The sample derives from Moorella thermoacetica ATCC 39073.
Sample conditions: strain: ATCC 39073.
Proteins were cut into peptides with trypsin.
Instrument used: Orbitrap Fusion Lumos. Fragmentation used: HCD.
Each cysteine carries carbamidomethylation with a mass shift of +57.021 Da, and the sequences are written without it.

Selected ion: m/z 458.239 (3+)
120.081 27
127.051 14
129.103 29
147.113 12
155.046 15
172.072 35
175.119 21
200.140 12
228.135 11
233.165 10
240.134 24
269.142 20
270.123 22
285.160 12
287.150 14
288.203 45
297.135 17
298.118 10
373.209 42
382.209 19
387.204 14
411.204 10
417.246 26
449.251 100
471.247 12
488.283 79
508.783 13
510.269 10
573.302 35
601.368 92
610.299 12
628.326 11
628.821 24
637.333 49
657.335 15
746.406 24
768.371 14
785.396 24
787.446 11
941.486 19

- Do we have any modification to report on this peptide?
  No, there is none to report.

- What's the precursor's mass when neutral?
  Subtract 1.00728 from the m/z and multiply the result by 3: 1371.695 Da.

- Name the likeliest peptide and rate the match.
  GNLFGVQFHPEK
Match confidence: very high

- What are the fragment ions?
  120.081 imm(F) | 129.103 y1-H2O | 147.113 y1 | 155.046 b2-NH3 | 172.072 b2 | 373.209 y3 | 471.247 y8(2+) | 510.269 y4 | 657.335 y5 | 768.371 y6-NH3 | 785.396 y6 | 941.486 y8
Another precursor seems to contribute: QWLAEIR [z=2] - 175.119 y1 | 288.203 y2 | 417.246 y3 | 488.283 y4 | 601.368 y5 | 787.446 y6